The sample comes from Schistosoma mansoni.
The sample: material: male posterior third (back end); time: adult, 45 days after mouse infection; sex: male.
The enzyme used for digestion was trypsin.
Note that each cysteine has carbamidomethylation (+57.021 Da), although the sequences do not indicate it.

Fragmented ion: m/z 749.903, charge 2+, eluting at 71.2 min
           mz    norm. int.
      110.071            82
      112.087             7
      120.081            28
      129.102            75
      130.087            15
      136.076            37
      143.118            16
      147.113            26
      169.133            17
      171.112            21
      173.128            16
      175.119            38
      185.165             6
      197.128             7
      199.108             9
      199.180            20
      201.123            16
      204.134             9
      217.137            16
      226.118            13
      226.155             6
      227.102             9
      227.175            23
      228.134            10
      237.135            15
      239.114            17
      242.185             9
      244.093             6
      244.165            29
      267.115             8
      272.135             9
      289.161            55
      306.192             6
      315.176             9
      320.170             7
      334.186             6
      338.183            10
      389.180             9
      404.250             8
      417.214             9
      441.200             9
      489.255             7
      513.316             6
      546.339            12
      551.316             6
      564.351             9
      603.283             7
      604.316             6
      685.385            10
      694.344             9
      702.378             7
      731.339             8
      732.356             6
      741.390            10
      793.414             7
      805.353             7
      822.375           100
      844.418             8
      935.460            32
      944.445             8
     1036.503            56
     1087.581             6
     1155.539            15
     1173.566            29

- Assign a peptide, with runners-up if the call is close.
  {"LLVHTIPTGYDNR": "confident"}

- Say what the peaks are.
  y1: 175.119
y2: 289.161
y7: 822.375
y8: 935.460
y9: 1036.503
y10: 1173.566
b2: 227.175
b5: 564.351
y2-NH3: 272.135
y7-NH3: 805.353
b5-H2O: 546.339
a2: 199.180
parent-NH3++: 741.390
internal PT-CO: 171.112
internal PT: 199.108
internal VH: 237.135
internal HT: 239.114
internal VHT-H2O: 320.170
internal VHT: 338.183
immonium H: 110.071
immonium R-NH3: 112.087
immonium Y: 136.076

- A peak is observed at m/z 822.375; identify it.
  m/z 822.375 is labelled y7, which refers to the last 7 residues (PTGYDNR), charge 1+.

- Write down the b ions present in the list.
  b2 and b5.

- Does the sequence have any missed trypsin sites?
  There are none.